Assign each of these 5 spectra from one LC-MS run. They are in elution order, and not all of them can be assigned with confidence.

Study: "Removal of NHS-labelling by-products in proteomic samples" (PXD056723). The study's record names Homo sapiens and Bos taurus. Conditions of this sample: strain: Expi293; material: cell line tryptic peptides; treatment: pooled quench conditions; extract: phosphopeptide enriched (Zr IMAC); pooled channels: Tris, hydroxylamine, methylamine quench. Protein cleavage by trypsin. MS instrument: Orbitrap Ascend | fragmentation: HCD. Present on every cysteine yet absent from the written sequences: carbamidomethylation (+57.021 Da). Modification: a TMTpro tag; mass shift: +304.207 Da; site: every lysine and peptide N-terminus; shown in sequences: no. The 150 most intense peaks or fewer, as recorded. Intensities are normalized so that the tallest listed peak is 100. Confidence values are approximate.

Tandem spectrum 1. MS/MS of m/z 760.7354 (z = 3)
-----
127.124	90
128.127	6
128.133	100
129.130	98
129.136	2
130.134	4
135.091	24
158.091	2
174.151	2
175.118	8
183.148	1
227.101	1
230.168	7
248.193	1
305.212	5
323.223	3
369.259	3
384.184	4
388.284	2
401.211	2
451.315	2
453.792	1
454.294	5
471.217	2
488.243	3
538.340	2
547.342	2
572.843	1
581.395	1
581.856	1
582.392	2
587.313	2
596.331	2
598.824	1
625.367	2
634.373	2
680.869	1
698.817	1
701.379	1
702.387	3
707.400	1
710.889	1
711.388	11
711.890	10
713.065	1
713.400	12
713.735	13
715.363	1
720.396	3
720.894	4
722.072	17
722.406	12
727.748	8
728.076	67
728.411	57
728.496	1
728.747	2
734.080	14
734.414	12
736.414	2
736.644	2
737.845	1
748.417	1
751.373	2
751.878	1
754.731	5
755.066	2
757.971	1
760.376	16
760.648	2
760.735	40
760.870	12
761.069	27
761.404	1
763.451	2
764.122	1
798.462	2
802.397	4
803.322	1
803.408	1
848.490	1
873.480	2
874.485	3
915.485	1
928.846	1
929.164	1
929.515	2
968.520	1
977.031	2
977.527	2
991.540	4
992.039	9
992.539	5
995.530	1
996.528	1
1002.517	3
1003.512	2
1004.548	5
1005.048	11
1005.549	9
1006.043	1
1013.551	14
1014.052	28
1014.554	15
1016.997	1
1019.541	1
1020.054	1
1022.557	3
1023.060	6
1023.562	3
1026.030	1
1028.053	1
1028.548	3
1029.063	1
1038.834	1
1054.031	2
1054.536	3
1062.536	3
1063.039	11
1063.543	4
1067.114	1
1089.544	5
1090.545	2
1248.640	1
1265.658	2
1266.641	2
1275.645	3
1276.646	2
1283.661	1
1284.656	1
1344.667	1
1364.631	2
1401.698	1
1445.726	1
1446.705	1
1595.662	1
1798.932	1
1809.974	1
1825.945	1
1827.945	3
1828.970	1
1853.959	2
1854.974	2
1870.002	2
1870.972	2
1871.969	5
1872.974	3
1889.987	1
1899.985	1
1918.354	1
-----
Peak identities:
* 175.12 = y1
* 401.21 = y3
* 488.24 = y4
* 587.31 = y5
* 715.36 = y6
* 802.40 = y7
* 915.49 = y8
* 1002.52 = y9
* 1089.54 = y10
* 1275.65 = y12
* 369.26 = b1^2+
* 596.33 = b5^2+
* 158.09 = y1-NH3
* 384.18 = y3-NH3
* 471.22 = y4-NH3
* 1344.67 = y13-H3PO4
* 1445.73 = y14-H3PO4
* 454.29 = b3-H3PO4^2+
* 547.34 = b5-H3PO4^2+
* 634.37 = b7-H3PO4^2+
* 798.46 = b10-H3PO4^2+
* 1004.55 = b14-H3PO4^2+
* 728.08 = prec-H3PO4^3+
* 754.73 = prec-H2O^3+
* 760.74 = prec^3+
* 305.21 = intact tag
* 127.12 = tag reporter
* 128.13 = tag reporter
* 128.13 = tag reporter
* 129.13 = tag reporter
* 129.14 = tag reporter
* 130.13 = tag reporter
* 728.41 = prec-H3PO4^3+ isotope
* 728.75 = prec-H3PO4^3+ 2nd isotope
* 755.07 = prec-H2O^3+ isotope
* 761.07 = prec^3+ isotope
* 761.40 = prec^3+ 2nd isotope
* 803.41 = y7 isotope
* 1003.51 = y9 isotope
* 1005.05 = b14-H3PO4^2+ isotope
* 1005.55 = b14-H3PO4^2+ 2nd isotope
* 1006.04 = b14-H3PO4^2+ 3rd isotope
* 1090.55 = y10 isotope
* 1276.65 = y12 isotope
Assignment: KTS(ph)SVSSISQVSPER, fairly high, 90%; else KT(ph)SSVSSISQVSPER, very low, 5%
The site of the modification is ambiguous.

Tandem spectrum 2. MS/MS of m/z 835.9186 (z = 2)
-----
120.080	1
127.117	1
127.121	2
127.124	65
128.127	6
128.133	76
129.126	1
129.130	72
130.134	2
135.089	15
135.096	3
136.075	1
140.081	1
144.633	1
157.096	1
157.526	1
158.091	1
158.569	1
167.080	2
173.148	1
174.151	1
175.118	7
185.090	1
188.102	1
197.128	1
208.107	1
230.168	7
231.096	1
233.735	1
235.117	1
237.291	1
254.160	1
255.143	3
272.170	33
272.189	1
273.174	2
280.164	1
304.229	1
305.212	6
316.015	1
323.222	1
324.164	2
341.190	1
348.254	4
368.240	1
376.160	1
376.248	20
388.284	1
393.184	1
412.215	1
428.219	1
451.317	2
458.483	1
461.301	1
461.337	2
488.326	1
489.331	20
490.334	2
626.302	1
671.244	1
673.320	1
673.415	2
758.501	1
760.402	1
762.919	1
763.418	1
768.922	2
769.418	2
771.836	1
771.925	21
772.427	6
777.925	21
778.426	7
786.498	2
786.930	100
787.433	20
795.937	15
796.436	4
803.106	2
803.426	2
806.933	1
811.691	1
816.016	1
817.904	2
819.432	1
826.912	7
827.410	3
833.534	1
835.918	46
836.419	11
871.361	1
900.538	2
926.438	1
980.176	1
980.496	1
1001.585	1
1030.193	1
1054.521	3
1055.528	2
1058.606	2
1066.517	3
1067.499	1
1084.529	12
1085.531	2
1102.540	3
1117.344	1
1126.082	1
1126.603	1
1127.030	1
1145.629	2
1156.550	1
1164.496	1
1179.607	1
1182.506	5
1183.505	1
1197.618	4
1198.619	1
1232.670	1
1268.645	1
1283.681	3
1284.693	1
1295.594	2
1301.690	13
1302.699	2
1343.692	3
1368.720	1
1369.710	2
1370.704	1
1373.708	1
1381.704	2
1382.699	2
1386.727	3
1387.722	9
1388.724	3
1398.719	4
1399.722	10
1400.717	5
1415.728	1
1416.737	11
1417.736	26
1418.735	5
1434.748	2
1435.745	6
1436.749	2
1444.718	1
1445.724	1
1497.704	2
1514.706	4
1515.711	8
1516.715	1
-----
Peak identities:
* 175.12 = y1
* 272.17 = y2
* 1182.51 = y11
* 1295.59 = y12
* 376.25 = b1
* 489.33 = b2
* 673.42 = b4
* 786.50 = b5
* 900.54 = b6
* 1001.59 = b7
* 1058.61 = b8
* 1145.63 = b9
* 1232.67 = b10
* 158.09 = y1-NH3
* 254.16 = y2-H2O
* 255.14 = y2-NH3
* 341.19 = y3-H3PO4
* 428.22 = y4-H3PO4
* 673.32 = y7-H3PO4
* 1084.53 = y11-H3PO4
* 1164.50 = y11-H2O
* 1197.62 = y12-H3PO4
* 1301.69 = b11-H3PO4
* 348.25 = a1
* 461.34 = a2
* 758.50 = a5
* 786.93 = prec-H3PO4^2+
* 826.91 = prec-H2O^2+
* 835.92 = prec^2+
* 157.10 = int. PS-CO
* 167.08 = int. PS-H2O
* 185.09 = int. PS
* 412.22 = int. PSLN
* 305.21 = intact tag
* 127.12 = tag reporter
* 127.12 = tag reporter
* 128.13 = tag reporter
* 128.13 = tag reporter
* 129.13 = tag reporter
* 129.13 = tag reporter
* 130.13 = tag reporter
* 273.17 = y2 isotope
* 490.33 = b2 isotope
* 787.43 = prec-H3PO4^2+ isotope
* 827.41 = prec-H2O^2+ isotope
* 836.42 = prec^2+ isotope
* 1085.53 = y11-H3PO4 isotope
* 1183.51 = y11 isotope
* 1198.62 = y12-H3PO4 isotope
* 1302.70 = b11-H3PO4 isotope
Assignment: ALPSLNTGSSS(ph)PR, fairly high, 90%; else ALPSLNTGSS(ph)SPR, very low, 5%
The site of the modification is ambiguous.

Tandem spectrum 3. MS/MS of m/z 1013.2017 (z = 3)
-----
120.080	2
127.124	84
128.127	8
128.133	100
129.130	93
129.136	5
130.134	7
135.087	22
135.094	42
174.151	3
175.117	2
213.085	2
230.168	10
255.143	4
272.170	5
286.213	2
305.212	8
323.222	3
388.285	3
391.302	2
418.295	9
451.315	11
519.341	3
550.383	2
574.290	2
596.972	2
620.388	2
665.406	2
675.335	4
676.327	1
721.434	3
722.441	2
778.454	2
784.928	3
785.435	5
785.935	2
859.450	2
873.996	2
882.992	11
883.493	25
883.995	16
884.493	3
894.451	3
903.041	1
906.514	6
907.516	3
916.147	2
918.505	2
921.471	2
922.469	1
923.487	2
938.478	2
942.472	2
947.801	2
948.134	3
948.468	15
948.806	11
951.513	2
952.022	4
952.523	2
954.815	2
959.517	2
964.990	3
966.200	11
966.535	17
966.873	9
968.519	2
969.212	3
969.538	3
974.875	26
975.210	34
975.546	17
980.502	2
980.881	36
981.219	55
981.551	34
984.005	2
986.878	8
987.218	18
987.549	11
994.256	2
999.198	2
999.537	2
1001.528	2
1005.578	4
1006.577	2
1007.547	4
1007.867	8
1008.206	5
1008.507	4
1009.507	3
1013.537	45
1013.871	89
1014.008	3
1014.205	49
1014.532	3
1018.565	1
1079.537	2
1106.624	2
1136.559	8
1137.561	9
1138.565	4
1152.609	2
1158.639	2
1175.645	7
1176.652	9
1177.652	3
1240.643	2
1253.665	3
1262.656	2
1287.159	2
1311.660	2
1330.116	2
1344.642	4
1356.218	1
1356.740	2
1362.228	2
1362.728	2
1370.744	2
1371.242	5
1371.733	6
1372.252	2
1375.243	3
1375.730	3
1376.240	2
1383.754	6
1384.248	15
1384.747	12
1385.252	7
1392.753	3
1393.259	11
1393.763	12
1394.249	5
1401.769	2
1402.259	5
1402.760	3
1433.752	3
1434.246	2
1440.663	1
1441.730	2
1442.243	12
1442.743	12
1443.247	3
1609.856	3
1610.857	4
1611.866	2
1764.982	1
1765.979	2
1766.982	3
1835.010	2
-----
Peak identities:
* 175.12 = y1
* 272.17 = y2
* 574.29 = y5
* 675.34 = y6
* 921.47 = y8
* 1008.51 = y9
* 1079.54 = y10
* 1136.56 = y11
* 784.93 = y12^2+
* 1764.98 = y14
* 882.99 = y14^2+
* 418.30 = b1
* 519.34 = b2
* 620.39 = b3
* 721.43 = b4
* 778.45 = b5
* 906.51 = b6
* 1005.58 = b7
* 1106.62 = b8
* 255.14 = y2-NH3
* 1175.65 = b9-H3PO4
* 120.08 = imm(F)
* 305.21 = intact tag
* 127.12 = tag reporter
* 128.13 = tag reporter
* 128.13 = tag reporter
* 129.13 = tag reporter
* 129.14 = tag reporter
* 130.13 = tag reporter
* 722.44 = b4 isotope
* 907.52 = b6 isotope
* 922.47 = y8 isotope
* 1006.58 = b7 isotope
* 1009.51 = y9 isotope
* 1137.56 = y11 isotope
* 1138.57 = y11 2nd isotope
* 1176.65 = b9-H3PO4 isotope
* 1177.65 = b9-H3PO4 2nd isotope
* 1765.98 = y14 isotope
* 1766.98 = y14 2nd isotope
Assignment: LTTTGQVTS(ph)PVKGASFVTSTNPR, high, 98%

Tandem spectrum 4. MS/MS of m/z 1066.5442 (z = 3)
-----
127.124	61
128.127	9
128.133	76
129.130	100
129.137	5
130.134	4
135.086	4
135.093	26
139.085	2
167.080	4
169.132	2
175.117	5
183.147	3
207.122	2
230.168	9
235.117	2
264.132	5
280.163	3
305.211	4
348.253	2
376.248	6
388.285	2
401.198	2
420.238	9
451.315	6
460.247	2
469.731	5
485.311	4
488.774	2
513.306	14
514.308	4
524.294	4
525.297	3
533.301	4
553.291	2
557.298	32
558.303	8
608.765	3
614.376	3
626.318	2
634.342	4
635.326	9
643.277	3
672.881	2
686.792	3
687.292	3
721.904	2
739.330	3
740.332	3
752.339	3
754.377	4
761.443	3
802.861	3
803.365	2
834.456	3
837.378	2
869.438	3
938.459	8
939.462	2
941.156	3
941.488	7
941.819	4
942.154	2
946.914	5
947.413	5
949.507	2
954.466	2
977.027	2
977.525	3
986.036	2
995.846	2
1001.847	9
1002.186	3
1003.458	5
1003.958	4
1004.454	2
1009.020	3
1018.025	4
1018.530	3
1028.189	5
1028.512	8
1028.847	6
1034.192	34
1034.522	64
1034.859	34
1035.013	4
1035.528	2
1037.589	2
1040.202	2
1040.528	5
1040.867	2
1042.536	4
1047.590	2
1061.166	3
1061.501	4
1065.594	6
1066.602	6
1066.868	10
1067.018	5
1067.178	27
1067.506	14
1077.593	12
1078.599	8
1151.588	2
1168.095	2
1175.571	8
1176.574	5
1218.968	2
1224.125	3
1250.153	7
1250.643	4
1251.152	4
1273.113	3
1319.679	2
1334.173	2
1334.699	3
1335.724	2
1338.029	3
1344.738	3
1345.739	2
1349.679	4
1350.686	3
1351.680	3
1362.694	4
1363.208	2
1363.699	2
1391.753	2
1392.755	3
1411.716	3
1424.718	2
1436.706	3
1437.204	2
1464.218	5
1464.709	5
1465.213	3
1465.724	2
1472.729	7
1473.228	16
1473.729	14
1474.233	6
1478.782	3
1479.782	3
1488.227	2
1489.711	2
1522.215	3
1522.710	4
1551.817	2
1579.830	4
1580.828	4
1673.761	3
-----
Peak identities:
* 175.12 = y1
* 634.34 = y6
* 977.53 = y9
* 1344.74 = y13
* 672.88 = y13^2+
* 1411.72 = y23^2+
* 376.25 = b1
* 1391.75 = b7
* 977.03 = y19-H3PO4^2+
* 1362.69 = y23-H3PO4^2+
* 1175.57 = b16-H2O^2+
* 1224.13 = b17-H2O^2+
* 348.25 = a1
* 305.21 = intact tag
* 127.12 = tag reporter
* 128.13 = tag reporter
* 128.13 = tag reporter
* 129.13 = tag reporter
* 129.14 = tag reporter
* 130.13 = tag reporter
* 1345.74 = y13 isotope
* 1363.21 = y23-H3PO4^2+ isotope
* 1363.70 = y23-H3PO4^2+ 2nd isotope
* 1392.76 = b7 isotope
Assignment: ATS(ph)AKPFTPPS(ph)GPGRFPVPPAGHR, very low, 35%; else ATS(ph)AKPFT(ph)PPSGPGRFPVPPAGHR, very low, 20%; else AT(ph)SAKPFTPPS(ph)GPGRFPVPPAGHR, very low, 15%; else AT(ph)SAKPFT(ph)PPSGPGRFPVPPAGHR, very low, 10%
The site of the modification is ambiguous.

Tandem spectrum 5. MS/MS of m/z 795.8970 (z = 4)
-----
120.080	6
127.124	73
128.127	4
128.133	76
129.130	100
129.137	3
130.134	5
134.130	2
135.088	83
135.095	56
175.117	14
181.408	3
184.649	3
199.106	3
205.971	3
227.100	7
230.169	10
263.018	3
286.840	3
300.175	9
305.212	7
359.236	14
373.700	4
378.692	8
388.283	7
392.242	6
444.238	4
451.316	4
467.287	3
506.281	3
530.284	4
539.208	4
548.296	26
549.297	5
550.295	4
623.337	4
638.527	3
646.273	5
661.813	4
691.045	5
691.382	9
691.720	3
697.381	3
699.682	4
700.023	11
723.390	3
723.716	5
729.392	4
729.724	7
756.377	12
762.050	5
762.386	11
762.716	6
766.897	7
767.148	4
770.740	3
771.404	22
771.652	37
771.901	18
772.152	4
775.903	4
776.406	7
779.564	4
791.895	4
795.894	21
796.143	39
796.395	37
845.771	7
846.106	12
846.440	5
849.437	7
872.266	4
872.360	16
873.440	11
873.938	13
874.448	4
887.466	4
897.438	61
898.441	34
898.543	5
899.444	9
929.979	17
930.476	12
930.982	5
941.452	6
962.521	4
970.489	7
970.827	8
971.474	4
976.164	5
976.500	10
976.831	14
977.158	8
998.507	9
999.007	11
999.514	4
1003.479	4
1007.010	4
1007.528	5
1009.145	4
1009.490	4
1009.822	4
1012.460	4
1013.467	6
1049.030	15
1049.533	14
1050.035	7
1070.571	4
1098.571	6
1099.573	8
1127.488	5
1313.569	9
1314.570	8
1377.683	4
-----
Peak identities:
* 175.12 = y1
* 359.24 = y3
* 897.44 = y7
* 1012.46 = y8
* 1127.49 = y9
* 1313.57 = y10
* 873.44 = y11^2+
* 929.98 = y12^2+
* 998.51 = y13^2+
* 1049.03 = y14^2+
* 699.68 = y14^3+
* 1098.57 = y15^2+
* 845.77 = y18^3+
* 392.24 = b1
* 646.27 = b3
* 872.36 = b5
* 661.81 = b9^2+
* 623.34 = b11^3+
* 723.72 = b13^3+
* 762.05 = b14^3+
* 941.45 = b18^3+
* 548.30 = b3-H3PO4
* 887.47 = b6-H3PO4
* 771.40 = prec-H3PO4^4+
* 795.89 = prec^4+
* 199.11 = int. PE-CO
* 227.10 = int. PE
* 539.21 = int. DPYY
* 849.44 = int. KWDD
* 305.21 = intact tag
* 127.12 = tag reporter
* 128.13 = tag reporter
* 128.13 = tag reporter
* 129.13 = tag reporter
* 129.14 = tag reporter
* 130.13 = tag reporter
* 549.30 = b3-H3PO4 isotope
* 762.39 = b14^3+ isotope
* 762.72 = b14^3+ 2nd isotope
* 771.65 = prec-H3PO4^4+ isotope
* 771.90 = prec-H3PO4^4+ 2nd isotope
* 772.15 = prec-H3PO4^4+ 3rd isotope
* 796.14 = prec^4+ isotope
* 796.40 = prec^4+ 2nd isotope
* 846.11 = y18^3+ isotope
* 846.44 = y18^3+ 2nd isotope
* 873.94 = y11^2+ isotope
* 898.44 = y7 isotope
* 899.44 = y7 2nd isotope
* 930.48 = y12^2+ isotope
* 930.98 = y12^2+ 2nd isotope
* 999.01 = y13^2+ isotope
* 999.51 = y13^2+ 2nd isotope
* 1049.53 = y14^2+ isotope
* 1050.04 = y14^2+ 2nd isotope
* 1314.57 = y10 isotope
Assignment: SSS(ph)PELVTHLKWDDPYYDIAR, medium, 65%; else SS(ph)SPELVTHLKWDDPYYDIAR, very low, 30%
The site of the modification is ambiguous.